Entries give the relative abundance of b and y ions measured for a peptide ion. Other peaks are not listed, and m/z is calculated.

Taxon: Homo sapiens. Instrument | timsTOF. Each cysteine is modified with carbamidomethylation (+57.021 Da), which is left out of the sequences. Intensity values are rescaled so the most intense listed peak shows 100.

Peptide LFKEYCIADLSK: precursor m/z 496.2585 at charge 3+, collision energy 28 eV
347.229 66.4 (y(3))
462.256 42.5 (y(4))
518.297 63.7 (b(4))
533.293 48.7 (y(5))
570.773 68.2 (b(9)^2+)
613.808 100.0 (y(10)^2+)
646.377 46.9 (y(6))
681.361 46.0 (b(5))
687.342 88.5 (y(11)^2+)
841.391 80.5 (b(6))
969.471 21.2 (y(8))

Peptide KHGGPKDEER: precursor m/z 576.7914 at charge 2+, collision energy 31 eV
380.204 64.5 (b(4))
548.231 61.3 (y(4))
676.326 89.3 (y(5))
773.379 40.9 (y(6))
830.400 60.2 (y(7))
849.421 62.4 (b(8))
887.422 100.0 (y(8))
978.464 78.5 (b(9))
1024.481 52.7 (y(9))

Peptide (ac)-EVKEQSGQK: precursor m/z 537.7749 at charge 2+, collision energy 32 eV
275.171 77.7 (y(2))
332.193 46.8 (y(3))
419.225 100.0 (y(4))
547.283 92.1 (y(5))
743.357 54.0 (b(6))
800.378 71.2 (b(7))
928.437 9.4 (b(8))

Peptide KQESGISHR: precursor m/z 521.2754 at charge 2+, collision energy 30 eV
569.315 59.3 (y(5))
656.347 43.5 (y(6))
730.373 51.9 (b(7))
785.390 100.0 (y(7))
913.449 66.7 (y(8))

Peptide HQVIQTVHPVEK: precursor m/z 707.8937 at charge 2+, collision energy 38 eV
266.125 23.9 (b(2))
276.155 36.1 (y(2))
365.193 50.5 (b(3))
472.277 24.4 (y(4))
478.277 24.4 (b(4))
606.336 41.7 (b(5))
609.336 46.1 (y(5))
707.383 100.0 (b(6))
708.404 78.9 (y(6))
806.452 27.2 (b(7))
809.452 27.8 (y(7))
943.511 41.7 (b(8))
1050.594 26.1 (y(9))
1149.663 17.2 (y(10))

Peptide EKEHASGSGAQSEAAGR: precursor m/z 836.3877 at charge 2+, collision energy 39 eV
387.187 100.0 (b(3))
503.257 29.3 (y(5))
524.246 46.7 (b(4))
595.283 62.0 (b(5))
682.315 35.3 (b(6))
739.337 31.3 (b(7))
789.385 6.0 (y(8))
826.369 14.0 (b(8))
883.390 6.0 (b(9))
933.438 44.0 (y(10))
954.428 46.0 (b(10))
990.460 54.7 (y(11))
1077.492 34.7 (y(12))
1148.529 47.3 (y(13))
1169.518 34.7 (b(12))
1298.561 34.0 (b(13))

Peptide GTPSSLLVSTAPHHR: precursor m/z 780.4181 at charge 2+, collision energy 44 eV
312.178 58.4 (y(2))
343.161 100.0 (b(4))
430.193 38.9 (b(5))
449.237 37.6 (y(3))
543.277 56.4 (b(6))
546.290 87.3 (y(4))
617.327 43.6 (y(5))
656.361 45.0 (b(7))
718.374 22.8 (y(6))
755.430 8.7 (b(8))
805.406 87.9 (y(7))
904.475 51.7 (y(8))
1017.559 81.9 (y(9))
1130.643 38.3 (y(10))
1217.675 31.5 (y(11))

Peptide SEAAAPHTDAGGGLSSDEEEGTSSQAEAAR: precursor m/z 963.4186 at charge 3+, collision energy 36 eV
317.193 44.4 (y(3))
359.156 41.0 (b(4))
430.193 41.0 (b(5))
517.273 51.3 (y(5))
645.331 42.7 (y(6))
664.305 50.4 (b(7))
732.363 57.3 (y(7))
783.829 69.2 (y(15)^2+)
819.396 61.5 (y(8))
827.353 64.9 (b(18)^2+)
891.874 82.9 (b(19)^2+)
920.443 82.9 (y(9))
951.417 100.0 (b(10))
956.396 57.3 (b(20)^2+)
969.420 26.5 (y(20)^2+)
977.465 44.4 (y(10))
1035.430 38.5 (b(22)^2+)
1078.946 59.0 (b(23)^2+)
1122.481 82.0 (b(13))
1230.031 34.2 (y(25)^2+)
1235.565 10.3 (b(14))
1286.531 34.2 (b(27)^2+)
1322.050 35.9 (b(28)^2+)
1357.568 79.5 (b(29)^2+)
1653.683 46.1 (y(16))

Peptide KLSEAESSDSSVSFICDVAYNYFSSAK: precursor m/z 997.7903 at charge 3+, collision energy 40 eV
539.282 100.0 (y(5))
654.302 65.5 (b(13)^2+)
702.346 67.2 (y(6))
727.836 83.6 (b(14)^2+)
745.373 38.8 (b(7))
769.353 26.7 (y(13)^2+)
816.389 23.3 (y(7))
842.887 48.3 (y(14)^2+)
971.441 72.4 (b(18)^2+)
979.452 61.2 (y(8))
979.454 81.9 (y(17)^2+)
1006.959 30.2 (b(19)^2+)
1050.489 57.8 (y(9))
1121.496 40.5 (b(11))
1145.513 61.2 (b(21)^2+)
1220.564 41.4 (b(12))
1264.584 35.4 (y(11))

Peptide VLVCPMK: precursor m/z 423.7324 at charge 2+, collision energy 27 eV
278.153 7.4 (y(2))
375.206 79.4 (y(3))
472.259 79.4 (b(4))
535.237 100.0 (y(4))
569.312 35.3 (b(5))
634.305 37.5 (y(5))
747.389 46.3 (y(6))

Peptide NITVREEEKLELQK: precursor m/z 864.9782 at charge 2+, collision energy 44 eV
388.255 100.0 (y(3))
517.298 50.0 (y(4))
630.382 53.4 (y(5))
842.437 64.4 (b(7))
1212.658 35.6 (b(10))

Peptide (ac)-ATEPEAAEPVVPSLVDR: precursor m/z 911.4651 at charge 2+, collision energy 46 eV
641.278 100.0 (b(6))
686.383 90.5 (y(6))
712.315 76.2 (b(7))
785.452 44.0 (y(7))
841.357 54.8 (b(8))
981.573 88.1 (y(9))
1110.615 35.7 (y(10))
1181.652 73.8 (y(11))
1252.690 44.0 (y(12))

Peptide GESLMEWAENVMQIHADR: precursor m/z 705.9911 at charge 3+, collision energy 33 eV
274.103 58.3 (b(3))
361.183 76.9 (y(3))
485.250 70.3 (y(8)^2+)
498.242 56.1 (y(4))
518.228 54.9 (b(5))
611.326 100.0 (y(5))
642.312 78.0 (y(11)^2+)
647.271 71.4 (b(6))
735.351 41.7 (y(12)^2+)
739.385 45.0 (y(6))
799.873 82.4 (y(13)^2+)
833.350 49.4 (b(7))
865.393 86.8 (y(14)^2+)
870.425 97.8 (y(7))
969.493 24.2 (y(8))